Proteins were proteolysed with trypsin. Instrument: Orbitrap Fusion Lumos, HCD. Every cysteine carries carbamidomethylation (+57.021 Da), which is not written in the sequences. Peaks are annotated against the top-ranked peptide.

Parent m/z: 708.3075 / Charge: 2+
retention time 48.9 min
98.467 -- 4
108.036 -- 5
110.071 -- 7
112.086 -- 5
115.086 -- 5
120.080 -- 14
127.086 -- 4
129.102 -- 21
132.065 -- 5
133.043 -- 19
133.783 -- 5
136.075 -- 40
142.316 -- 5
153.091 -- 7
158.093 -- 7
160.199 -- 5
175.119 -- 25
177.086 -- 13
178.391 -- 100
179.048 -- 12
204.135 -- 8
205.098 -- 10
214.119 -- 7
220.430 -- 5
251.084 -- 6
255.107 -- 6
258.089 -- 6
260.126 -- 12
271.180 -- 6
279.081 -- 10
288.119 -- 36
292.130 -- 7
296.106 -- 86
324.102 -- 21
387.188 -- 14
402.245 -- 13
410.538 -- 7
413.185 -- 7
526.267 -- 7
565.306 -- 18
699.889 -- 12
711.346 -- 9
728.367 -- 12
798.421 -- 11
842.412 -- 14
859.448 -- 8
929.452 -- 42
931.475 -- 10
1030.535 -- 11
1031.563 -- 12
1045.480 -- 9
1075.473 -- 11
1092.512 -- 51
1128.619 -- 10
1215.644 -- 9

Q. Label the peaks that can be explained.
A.
175.12  y1
402.25  y4
565.31  y5
728.37  y6
842.41  y7
929.45  y8
1092.51  y9
324.10  b2
158.09  y1-NH3
271.18  y2-NH3
711.35  y6-NH3
1075.47  y9-NH3
133.04  a1
296.11  a2
112.09  immonium R-NH3
136.08  immonium Y

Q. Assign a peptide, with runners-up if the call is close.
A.
  CYYSNYYGGLR - confident

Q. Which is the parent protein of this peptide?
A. Keratin-associated protein 20-2 (KRTAP20-2, Q3LI61), residues 2 to 12.

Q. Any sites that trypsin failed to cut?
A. No, none.

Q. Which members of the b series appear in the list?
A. b2.

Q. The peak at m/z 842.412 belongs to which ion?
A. m/z 842.412 is labelled y7, which refers to the last 7 residues (NYYGGLR), charge 1+.